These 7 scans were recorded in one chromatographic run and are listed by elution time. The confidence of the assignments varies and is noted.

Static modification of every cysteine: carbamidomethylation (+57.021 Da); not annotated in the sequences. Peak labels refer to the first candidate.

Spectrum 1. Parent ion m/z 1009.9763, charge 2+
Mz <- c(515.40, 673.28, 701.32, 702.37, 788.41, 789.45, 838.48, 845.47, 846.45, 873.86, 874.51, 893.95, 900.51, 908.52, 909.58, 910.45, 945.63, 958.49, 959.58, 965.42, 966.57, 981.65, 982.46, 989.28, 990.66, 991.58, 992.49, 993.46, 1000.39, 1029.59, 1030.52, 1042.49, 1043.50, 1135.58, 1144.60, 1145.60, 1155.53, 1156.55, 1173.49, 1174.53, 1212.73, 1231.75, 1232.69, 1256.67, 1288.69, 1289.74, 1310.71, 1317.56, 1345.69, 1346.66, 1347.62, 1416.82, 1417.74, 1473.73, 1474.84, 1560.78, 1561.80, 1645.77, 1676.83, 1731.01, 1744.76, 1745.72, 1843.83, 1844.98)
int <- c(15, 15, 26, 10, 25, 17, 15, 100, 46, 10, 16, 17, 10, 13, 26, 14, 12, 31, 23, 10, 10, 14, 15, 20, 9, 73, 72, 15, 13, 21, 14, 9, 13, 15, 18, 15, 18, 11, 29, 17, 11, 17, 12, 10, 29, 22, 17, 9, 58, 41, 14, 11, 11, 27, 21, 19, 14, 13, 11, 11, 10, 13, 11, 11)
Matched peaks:
515.40,y5 or y11++
673.28,b8
701.32,y7
702.37,y7 iso1
788.41,y8
838.48,y19++
845.47,y9
846.45,y9 iso1
873.86,y20++
909.58,y21++
958.49,y10
959.58,y10 iso1
989.28,b12
1000.39,prec-H2O++
1029.59,y11
1030.52,y11 iso1
1042.49,b13-H2O
1144.60,y12
1145.60,y12 iso1
1155.53,b14-H2O
1156.55,b14-H2O iso1
1173.49,b14
1174.53,b14 iso1
1231.75,y13
1232.69,y13 iso1
1288.69,y14
1289.74,y14 iso1
1317.56,b16
1345.69,y15
1346.66,y15 iso1
1416.82,y16
1417.74,y16 iso1
1473.73,y17
1474.84,y17 iso1
1560.78,y18
1561.80,y18 iso1
1645.77,b20
1744.76,b21
1745.72,b21 iso1
1843.83,b22
1844.98,b22 iso1
First choice: EAAADSGAGGSDALGSGEAAVVR with an M+1 precursor (confidence 0.99)
Explained intensity: 68% | Cleavages seen: 18 of 22 | Organism: Chlamydomonas reinhardtii

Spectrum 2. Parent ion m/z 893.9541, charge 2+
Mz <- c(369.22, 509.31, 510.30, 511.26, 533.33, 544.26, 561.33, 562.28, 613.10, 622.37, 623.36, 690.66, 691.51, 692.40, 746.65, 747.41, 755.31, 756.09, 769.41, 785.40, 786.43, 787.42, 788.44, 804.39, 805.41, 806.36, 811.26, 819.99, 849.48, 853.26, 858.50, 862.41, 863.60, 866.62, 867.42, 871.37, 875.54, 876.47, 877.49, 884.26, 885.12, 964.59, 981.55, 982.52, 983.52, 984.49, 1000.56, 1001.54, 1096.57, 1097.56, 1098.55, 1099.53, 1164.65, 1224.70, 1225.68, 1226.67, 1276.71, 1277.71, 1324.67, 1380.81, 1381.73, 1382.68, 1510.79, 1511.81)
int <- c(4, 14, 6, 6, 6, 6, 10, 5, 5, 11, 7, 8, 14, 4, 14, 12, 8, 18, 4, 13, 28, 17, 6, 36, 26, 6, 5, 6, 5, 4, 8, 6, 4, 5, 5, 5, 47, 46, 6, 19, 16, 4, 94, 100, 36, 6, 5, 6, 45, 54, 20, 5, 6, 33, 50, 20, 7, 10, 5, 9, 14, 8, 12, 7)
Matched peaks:
509.31,y4
510.30,y4 iso1
533.33,a5
544.26,b5-NH3
561.33,b5
562.28,b5 iso1
622.37,y5
746.65,y13-H2O++
785.40,y6
786.43,b7-H2O
804.39,b7
884.26,prec-H2O++
964.59,y8-NH3
981.55,y8
982.52,b9-H2O
983.52,b9-H2O iso1
1000.56,b9
1096.57,y9
1224.70,y10
1276.71,b11
1380.81,y12
First choice: FQEGVKDPVYIYGNR with an M+2 precursor (confidence 0.75); alternatively FQEGVKDPVYIYGN[+0.9840]R with an M+1 precursor (confidence 0.20)
The 1 Da shift has two readings: isotope or deamidation.
Organism: Chlamydomonas reinhardtii

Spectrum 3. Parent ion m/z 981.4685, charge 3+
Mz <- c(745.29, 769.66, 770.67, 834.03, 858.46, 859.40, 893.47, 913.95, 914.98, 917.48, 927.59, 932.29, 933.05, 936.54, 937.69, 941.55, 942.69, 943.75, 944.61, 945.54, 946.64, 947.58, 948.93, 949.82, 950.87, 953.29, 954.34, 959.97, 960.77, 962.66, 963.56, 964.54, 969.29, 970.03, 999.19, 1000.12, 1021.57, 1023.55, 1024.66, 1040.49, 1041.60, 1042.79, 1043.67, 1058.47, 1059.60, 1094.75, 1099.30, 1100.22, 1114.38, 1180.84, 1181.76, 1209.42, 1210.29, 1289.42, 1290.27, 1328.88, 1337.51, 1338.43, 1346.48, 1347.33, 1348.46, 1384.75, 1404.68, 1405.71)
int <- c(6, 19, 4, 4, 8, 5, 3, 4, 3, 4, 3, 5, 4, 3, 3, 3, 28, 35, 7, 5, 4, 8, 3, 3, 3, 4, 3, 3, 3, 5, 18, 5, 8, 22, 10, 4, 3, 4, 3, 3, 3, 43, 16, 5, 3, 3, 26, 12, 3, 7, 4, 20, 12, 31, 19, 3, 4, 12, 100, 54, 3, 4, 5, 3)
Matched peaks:
745.29,b6
769.66,y13++
834.03,y14++
858.46,b7
859.40,b7 iso1
913.95,y15++
942.69,y16++
943.75,y24+++
959.97,b16++
999.19,y17++
1023.55,y9
1024.66,y9 iso1
1042.79,y18++
1058.47,b9
1059.60,b9 iso1
1099.30,y19++
1209.42,y21++
1289.42,y22++
1346.48,y23++
1404.68,b12
1405.71,b12 iso1
First choice: LHNCGYISIGCEPCTRPVLPNQAER with an M+1 precursor (confidence 0.98)
Explained intensity: 54% | Cleavages seen: 12 of 24

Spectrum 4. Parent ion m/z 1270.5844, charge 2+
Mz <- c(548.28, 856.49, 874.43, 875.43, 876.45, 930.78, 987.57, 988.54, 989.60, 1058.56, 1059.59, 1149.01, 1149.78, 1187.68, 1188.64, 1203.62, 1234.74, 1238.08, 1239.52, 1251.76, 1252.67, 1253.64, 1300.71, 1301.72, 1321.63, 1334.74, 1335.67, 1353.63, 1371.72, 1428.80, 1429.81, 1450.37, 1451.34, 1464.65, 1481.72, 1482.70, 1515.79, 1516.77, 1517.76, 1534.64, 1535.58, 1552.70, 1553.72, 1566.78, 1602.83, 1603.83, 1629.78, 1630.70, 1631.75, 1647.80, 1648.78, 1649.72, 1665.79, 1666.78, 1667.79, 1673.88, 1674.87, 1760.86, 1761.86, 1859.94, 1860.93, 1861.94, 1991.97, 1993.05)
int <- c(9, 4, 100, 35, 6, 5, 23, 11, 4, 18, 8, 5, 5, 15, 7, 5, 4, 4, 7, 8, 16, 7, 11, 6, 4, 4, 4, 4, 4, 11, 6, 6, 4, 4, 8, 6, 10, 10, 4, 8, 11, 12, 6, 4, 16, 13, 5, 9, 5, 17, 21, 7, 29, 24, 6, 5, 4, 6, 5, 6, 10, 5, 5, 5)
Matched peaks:
548.28,y5
856.49,y8-H2O
874.43,y8
875.43,y8 iso1
987.57,y9
988.54,y9 iso1
1058.56,y10
1059.59,y10 iso1
1187.68,y11
1188.64,y11 iso1
1239.52,b13
1300.71,y12
1301.72,y12 iso1
1334.74,b14-H2O
1335.67,b14-NH3
1371.72,y13
1428.80,y14
1429.81,y14 iso1
1464.65,b15-NH3
1481.72,b15
1482.70,b15 iso1
1515.79,y15
1516.77,y15 iso1
1534.64,b16-H2O
1552.70,b16
1553.72,b16 iso1
1602.83,y16
1603.83,y16 iso1
1647.80,b17-H2O
1648.78,b17-NH3
1649.72,b17-NH3 iso1
1665.79,b17
1666.78,b17 iso1
1673.88,y17
1674.87,y17 iso1
1760.86,y18
1761.86,y18 iso1
1991.97,b20
1993.05,b20 iso1
First choice: SYADDLNSASSGALEALPTQGPCSK with an M+1 precursor (confidence 0.99)
Explained intensity: 77% | Cleavages seen: 12 of 24 | Organism: Chlamydomonas reinhardtii

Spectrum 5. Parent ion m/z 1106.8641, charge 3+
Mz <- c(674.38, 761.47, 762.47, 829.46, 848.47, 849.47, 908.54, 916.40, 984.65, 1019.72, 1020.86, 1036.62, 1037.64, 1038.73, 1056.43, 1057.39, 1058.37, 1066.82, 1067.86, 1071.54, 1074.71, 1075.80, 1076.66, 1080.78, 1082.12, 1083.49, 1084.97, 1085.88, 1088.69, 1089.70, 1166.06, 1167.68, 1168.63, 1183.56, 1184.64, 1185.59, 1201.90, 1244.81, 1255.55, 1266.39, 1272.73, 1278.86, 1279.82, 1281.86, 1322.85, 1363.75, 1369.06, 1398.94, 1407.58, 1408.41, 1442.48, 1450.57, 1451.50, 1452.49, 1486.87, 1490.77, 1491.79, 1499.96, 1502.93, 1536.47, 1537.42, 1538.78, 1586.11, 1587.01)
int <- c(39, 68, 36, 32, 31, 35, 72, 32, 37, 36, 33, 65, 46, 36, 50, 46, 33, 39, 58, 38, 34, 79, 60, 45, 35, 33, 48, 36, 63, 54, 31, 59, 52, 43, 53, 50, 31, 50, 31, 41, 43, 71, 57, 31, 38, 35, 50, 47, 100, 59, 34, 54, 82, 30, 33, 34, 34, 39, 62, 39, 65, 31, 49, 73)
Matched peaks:
674.38,y7
761.47,y8
762.47,y8 iso1
829.46,b8
908.54,y9
1036.62,y10
1037.64,y10 iso1
1075.80,b20++
1167.68,y11
1168.63,y11 iso1
1244.81,y23++
1278.86,b23++
1407.58,y26++
1486.87,b14
1536.47,b29++
1586.11,b30++
First choice: ADMVSPDLSLTNLESTFTNLMQFSGGENAVK with an M+2 precursor (confidence 0.80)

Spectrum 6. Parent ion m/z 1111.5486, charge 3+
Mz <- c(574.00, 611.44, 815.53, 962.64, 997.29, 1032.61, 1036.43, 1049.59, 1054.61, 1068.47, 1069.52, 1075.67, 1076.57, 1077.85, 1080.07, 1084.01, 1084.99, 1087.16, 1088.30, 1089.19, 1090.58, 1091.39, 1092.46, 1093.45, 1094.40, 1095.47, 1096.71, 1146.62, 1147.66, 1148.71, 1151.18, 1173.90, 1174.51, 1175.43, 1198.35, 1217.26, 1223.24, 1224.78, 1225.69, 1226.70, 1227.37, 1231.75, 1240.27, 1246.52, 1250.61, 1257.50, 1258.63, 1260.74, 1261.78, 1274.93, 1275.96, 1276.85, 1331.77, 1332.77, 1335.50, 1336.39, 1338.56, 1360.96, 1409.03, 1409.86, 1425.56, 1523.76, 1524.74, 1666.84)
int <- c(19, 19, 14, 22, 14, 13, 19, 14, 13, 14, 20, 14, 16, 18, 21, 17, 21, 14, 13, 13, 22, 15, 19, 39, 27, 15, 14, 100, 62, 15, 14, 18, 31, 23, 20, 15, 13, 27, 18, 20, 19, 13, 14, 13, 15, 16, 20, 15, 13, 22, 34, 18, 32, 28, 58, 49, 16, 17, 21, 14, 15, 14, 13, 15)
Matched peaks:
574.00,y10++
611.44,y5
815.53,y7
962.64,y8 or y17++
1032.61,b10
1036.43,y18++
1049.59,y9
1093.45,b20++
1146.62,y10
1147.66,y10 iso1
1258.63,b23++
1260.74,b12
1261.78,b12 iso1
1274.93,y11
1331.77,y12
1332.77,y12 iso1
1335.50,y24++
1360.96,b25++
1409.03,y25++
1666.84,b15
First choice: AENLSFPSSVVEFMQGYLGQPSFGFPEPLR with an M+2 precursor (confidence 0.85)
Explained intensity: 41% | Cleavages seen: 11 of 29 | Organism: Chlamydomonas reinhardtii

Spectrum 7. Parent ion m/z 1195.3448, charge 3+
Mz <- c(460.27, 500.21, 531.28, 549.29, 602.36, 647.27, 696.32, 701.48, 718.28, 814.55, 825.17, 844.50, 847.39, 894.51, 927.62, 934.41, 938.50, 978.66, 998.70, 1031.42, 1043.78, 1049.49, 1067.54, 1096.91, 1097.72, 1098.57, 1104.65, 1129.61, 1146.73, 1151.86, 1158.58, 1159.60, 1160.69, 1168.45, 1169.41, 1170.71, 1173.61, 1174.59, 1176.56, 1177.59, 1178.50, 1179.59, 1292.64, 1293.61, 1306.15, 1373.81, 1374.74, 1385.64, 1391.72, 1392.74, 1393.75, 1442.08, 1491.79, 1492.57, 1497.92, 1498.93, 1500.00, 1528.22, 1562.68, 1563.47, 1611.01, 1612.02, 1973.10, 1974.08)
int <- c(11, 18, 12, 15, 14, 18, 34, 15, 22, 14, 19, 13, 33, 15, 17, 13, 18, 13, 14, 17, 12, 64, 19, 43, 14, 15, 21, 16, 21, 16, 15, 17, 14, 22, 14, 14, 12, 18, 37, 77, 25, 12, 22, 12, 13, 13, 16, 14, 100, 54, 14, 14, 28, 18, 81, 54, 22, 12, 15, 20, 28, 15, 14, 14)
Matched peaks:
460.27,y4
531.28,y5
602.36,y6
696.32,b7-H2O or b14++
701.48,y7
814.55,y8
927.62,y9
998.70,y10
1043.78,b21++
1096.91,y22++
1129.61,b12
1292.64,b13
1293.61,b13 iso1
1373.81,b14-H2O
1374.74,b14-NH3
1385.64,b28++ or y28++
1391.72,b14
1392.74,b14 iso1
1442.08,b29++
1491.79,b30++
1497.92,y15
1498.93,y15 iso1
1562.68,b32++
1611.01,y16
1612.02,y16 iso1
1973.10,b20
1974.08,b20 iso1
First choice: SGQSLLQVGSTAYVPQAVSVLPTLSTAILVAASVVR with an M+1 precursor (confidence 0.60); alternatively SGQSLLQVGSTAYVPQ[+0.9840]AVSVLPTLSTAILVAASVVR (confidence 0.30)
The 1 Da shift has two readings: isotope or deamidation.

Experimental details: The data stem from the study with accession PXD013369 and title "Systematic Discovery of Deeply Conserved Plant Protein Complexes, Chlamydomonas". Taxonomy: Chlamydomonas reinhardtii. Sample details: run type: fraction series; material: whole cells; fraction: 50. Digestion enzyme: trypsin. Fragmentation was carried out by CID. Fragment m/z values are accurate only to about 0.5.